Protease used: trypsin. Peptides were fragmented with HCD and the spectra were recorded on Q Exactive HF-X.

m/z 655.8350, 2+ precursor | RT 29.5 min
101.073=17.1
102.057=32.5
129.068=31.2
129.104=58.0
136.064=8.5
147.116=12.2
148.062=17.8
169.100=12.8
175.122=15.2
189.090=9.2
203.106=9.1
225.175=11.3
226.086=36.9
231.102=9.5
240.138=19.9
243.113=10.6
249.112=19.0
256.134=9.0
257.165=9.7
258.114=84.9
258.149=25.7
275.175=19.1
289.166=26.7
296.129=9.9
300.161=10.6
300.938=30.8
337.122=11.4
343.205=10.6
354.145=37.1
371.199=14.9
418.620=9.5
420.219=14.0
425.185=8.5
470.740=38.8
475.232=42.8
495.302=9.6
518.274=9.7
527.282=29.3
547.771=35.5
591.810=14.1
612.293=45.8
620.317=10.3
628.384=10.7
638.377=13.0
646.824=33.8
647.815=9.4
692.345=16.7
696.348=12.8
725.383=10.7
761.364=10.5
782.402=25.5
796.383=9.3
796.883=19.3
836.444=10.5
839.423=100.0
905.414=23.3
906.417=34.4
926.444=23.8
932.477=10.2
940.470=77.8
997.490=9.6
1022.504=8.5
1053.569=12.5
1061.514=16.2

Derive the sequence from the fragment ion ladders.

Charge 2+ and m/z 655.8350 put the neutral mass of the precursor at 1309.655 Da.

Reading the y ions from the C-terminus, with water plus a proton (19.018) as the start:
y1 175.122: +156.104 = R
y2 289.166: +114.044 = N
y ion 475.232: +186.066 = tentatively W, or A + D, or E + G, order unknown
y ion 612.293: +137.061 = H
y ion 725.383: +113.090 = L/I
y ion 782.402: +57.019 = G
y ion 839.423: +57.021 = G
y ion 940.470: +101.047 = T
Gap from the last y ion to MH+: 370.19 = an unread stretch

Here is the b series, read from the N-terminus and starting from a proton (1.007):
b ion 129.068: +128.061 = tentatively Q, or A + G, order unknown
b ion 258.114: +129.046 = E
b ion 371.199: +113.085 = L/I
b ion 836.444: +465.245 = an unread stretch
b ion 1022.504: +186.060 = tentatively W, or A + D, or E + G, order unknown
MH+ less water exceeds the last b ion by 270.15, corresponding to tentatively N + R, order unknown

These singly charged ions give only part of the sequence: [128.061 Da]ELTGGLH[186.060 Da]NR. L = Leu or Ile.

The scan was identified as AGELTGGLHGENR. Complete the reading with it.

Gap 128.061 -> AG (128.059)
Gap 186.060 -> GE (186.064)
The peptide's calculated mass is 1309.637 Da.

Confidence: secure, 99%
Fragment assignments:
y1+ 175.122
y2+ 289.166
y4+ 475.232
y5+ 612.293
y6+ 725.383
y7+ 782.402
y8+ 839.423
y8++ 420.219
y9+ 940.470
y9++ 470.740
y10++ 527.282
y11++ 591.810
y12++ 620.317
b2+ 129.068
b3+ 258.114
b4+ 371.199
b9+ 836.444
b11+ 1022.504
y10-H2O++ 518.274
a2+ 101.073
a4+ 343.205
parent-H2O++ 646.824
GEL internal 300.161
immonium E 102.057